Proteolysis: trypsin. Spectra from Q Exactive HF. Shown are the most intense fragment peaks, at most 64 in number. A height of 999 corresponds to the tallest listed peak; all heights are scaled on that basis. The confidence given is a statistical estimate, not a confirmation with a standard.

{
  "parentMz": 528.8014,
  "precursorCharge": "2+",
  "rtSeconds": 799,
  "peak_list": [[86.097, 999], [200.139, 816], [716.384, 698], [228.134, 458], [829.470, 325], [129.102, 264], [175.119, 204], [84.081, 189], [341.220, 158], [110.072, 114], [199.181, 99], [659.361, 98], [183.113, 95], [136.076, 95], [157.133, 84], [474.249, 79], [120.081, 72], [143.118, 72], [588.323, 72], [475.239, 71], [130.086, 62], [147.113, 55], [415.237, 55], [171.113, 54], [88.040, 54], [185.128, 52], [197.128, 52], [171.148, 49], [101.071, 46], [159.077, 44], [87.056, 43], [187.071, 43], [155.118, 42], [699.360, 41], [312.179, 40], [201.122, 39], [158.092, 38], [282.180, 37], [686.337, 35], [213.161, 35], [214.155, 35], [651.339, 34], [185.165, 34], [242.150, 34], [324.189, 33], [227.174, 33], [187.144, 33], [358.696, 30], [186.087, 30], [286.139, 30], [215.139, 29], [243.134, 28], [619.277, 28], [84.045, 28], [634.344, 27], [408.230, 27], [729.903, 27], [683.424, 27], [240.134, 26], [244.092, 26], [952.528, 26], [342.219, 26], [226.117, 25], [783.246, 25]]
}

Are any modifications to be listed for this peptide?
No.

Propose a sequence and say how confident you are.
NLIGAIYHR
Estimated probability: 0.99

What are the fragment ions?
86.10 [immonium L/I], 200.14 [a2], 716.38 [y6], 228.13 [b2], 829.47 [y7], 175.12 [y1], 341.22 [b3], 110.07 [immonium H], 199.18 [internal LI-CO], 659.36 [y5], 136.08 [immonium Y], 157.13 [internal AI-CO], 143.12 [internal IG-CO], 588.32 [y4], 475.24 [y3], 415.24 [y7 2+], 171.11 [internal IG], 185.13 [internal AI], 87.06 [a1], 699.36 [y6-NH3], 312.18 [y2], 158.09 [y1-NH3], 242.15 [internal IGA], 324.19 [b3-NH3], 227.17 [internal LI], 358.70 [y6 2+]

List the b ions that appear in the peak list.
b2 and b3.

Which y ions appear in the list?
y1, y2, y3, y4, y5, y6 and y7.

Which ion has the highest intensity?
mz=86.097; ion=immonium L/I; description=the immonium ion of leucine or isoleucine

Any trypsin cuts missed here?
No missed cleavages.